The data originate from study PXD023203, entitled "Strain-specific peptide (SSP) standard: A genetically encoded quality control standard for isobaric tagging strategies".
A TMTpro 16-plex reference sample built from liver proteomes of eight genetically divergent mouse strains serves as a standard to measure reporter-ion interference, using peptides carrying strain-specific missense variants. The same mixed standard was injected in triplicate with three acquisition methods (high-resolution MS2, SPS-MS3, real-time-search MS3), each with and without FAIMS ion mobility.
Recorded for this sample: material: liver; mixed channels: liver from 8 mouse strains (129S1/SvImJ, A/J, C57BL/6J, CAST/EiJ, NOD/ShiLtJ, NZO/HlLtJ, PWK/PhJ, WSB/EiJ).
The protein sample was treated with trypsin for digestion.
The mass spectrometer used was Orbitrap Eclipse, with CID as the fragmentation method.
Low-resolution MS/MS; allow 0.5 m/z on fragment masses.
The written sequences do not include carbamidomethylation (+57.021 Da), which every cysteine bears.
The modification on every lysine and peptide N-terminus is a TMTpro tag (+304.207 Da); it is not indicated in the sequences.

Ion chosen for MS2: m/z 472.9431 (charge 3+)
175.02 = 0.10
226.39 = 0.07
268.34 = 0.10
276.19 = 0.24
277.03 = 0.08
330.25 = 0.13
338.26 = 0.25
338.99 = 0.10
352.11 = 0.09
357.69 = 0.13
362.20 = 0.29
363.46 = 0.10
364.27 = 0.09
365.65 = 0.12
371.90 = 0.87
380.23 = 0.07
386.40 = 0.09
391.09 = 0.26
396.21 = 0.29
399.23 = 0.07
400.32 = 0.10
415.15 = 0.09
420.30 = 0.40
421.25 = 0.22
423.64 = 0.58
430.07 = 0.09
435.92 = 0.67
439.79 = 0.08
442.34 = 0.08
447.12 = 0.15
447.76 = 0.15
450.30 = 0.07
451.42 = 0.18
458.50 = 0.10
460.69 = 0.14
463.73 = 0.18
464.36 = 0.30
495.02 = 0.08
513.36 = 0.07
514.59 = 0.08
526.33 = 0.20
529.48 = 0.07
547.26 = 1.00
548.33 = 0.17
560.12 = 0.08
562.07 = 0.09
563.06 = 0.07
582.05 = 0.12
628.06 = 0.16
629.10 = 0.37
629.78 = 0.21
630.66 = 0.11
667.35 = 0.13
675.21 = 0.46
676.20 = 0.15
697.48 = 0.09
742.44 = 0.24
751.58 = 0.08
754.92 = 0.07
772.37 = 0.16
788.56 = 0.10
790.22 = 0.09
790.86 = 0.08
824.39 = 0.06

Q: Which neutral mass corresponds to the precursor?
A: Taking the proton mass 1.00728 off the m/z and then multiplying by 3 gives 1415.807 Da.

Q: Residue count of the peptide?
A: 11 residues long.

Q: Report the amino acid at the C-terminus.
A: Arginine, i.e. R.

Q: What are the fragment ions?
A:
  175.02 y1
  276.19 y2
  338.26 y6++
  362.20 b1
  371.90 b5++
  391.09 y3
  423.64 y8++
  435.92 b6++
  464.36 b7++
  547.26 y5
  548.33 y5 13C
  675.21 y6
  676.20 y6 13C
  742.44 b5
  788.56 y7

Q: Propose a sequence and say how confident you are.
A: GIPGLQGVDTR
Match probability: 0.99

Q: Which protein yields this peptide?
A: Multifunctional protein CAD (Cad, B2RQC6), residues 112 to 122.

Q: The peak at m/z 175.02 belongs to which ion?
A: m/z 175.02 is labelled y1, which refers to the last residue (R), charge 1+.

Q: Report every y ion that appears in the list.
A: y1, y2, y3, y5, y6, y7 and y8.

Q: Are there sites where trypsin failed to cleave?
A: None.